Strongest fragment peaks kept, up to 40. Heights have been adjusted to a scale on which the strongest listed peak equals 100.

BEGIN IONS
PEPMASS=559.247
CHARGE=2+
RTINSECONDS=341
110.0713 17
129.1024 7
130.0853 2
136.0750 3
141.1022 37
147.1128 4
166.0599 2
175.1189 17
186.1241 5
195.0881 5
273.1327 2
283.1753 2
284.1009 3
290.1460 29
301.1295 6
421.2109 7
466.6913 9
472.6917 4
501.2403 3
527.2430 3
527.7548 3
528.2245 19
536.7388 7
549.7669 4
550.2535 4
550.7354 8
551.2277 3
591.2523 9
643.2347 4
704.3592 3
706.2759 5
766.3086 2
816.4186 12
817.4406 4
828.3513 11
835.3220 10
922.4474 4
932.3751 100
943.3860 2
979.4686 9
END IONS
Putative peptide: (+57.02)-KPEDWDDR
Posterior probability: 50%
Other candidates: K(+57.02)PEDWDDR (40%)
What each peak is (first sequence):
m/z 175.12: y1
m/z 290.15: y2
m/z 591.25: y4
m/z 706.28: y5
m/z 835.32: y6
m/z 932.38: y7
m/z 466.69: y7^2
m/z 186.12: b1
m/z 283.18: b2
m/z 527.24: b4
m/z 828.35: b6
m/z 943.39: b7
m/z 550.74: parent-NH3^2
m/z 643.23: int(PEDWD)

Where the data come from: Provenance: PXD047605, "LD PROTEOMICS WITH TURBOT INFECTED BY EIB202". organism=Scophthalmus maximus. Recorded for this sample: material: liver lipid droplets; time: 48 hours post-injection; treatment: PBS injection (control). Cleavage enzyme: trypsin. MS instrument: Q Exactive HF | fragmentation: HCD.